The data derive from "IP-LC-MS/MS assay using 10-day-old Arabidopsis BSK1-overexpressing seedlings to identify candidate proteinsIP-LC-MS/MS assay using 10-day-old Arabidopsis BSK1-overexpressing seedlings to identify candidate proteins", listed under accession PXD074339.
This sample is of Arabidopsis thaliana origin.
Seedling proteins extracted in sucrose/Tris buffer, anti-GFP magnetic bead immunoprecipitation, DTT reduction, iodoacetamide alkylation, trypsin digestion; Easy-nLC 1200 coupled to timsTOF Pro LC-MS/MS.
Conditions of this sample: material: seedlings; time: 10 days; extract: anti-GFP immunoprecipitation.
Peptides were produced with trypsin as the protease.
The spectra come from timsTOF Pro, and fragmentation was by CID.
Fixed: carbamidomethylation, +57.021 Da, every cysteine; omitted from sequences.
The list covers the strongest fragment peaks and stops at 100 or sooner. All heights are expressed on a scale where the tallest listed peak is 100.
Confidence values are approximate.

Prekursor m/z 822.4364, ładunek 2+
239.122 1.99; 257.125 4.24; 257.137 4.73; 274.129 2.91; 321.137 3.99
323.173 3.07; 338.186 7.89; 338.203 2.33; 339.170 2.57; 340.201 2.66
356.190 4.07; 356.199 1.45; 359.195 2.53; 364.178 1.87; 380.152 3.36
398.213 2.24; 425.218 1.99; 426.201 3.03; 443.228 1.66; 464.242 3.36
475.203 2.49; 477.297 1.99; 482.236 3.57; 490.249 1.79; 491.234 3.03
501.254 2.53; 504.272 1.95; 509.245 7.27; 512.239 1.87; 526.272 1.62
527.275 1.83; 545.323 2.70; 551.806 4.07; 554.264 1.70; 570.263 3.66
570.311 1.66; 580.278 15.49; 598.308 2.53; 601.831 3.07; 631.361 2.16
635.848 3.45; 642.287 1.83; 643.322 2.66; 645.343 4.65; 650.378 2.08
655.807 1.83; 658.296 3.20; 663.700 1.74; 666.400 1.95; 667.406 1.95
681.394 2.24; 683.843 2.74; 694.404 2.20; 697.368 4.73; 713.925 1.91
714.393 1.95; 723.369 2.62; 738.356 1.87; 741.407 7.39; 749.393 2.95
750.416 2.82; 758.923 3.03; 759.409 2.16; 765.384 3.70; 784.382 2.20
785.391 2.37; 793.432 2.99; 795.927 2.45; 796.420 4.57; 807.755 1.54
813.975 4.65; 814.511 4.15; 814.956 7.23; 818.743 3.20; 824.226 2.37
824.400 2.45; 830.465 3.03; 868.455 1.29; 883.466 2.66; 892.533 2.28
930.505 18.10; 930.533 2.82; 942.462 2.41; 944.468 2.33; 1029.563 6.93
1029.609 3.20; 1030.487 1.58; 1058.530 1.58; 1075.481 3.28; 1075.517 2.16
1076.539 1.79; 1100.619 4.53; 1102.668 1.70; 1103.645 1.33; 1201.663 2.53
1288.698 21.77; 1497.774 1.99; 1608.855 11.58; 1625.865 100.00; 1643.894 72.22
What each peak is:
ion	m/z
b2	257.125
b3-H2O	338.186
b3-NH3	339.170
b3	356.190
b4-H2O	425.218
b4-NH3	426.201
b4	443.228
b5-H2O	526.272
y11-H2O++	635.848
y5	666.400
b12-H2O++	683.843
b7-NH3	697.368
b7	714.393
b13++	749.393
y7	930.505
y8	1029.563
b10-H2O	1075.517
y9	1100.619
y10	1201.663
y11	1288.698
b13	1497.774
p	1643.894
Likeliest peptide: QQVSTAVTYDKYLK (confidence 0.99)
Mods: none
Formula: C74H118N18O24
Theoretical neutral mass: 1642.8566 Da
Matched intensity: 34%
Bond coverage: 8 of 13
Protein: Fe-S cluster assembly factor HCF101, chloroplastic (HCF101, Q6STH5)
Location: 424-437
Species: Arabidopsis thaliana
Measured neutral mass: 1642.858 Da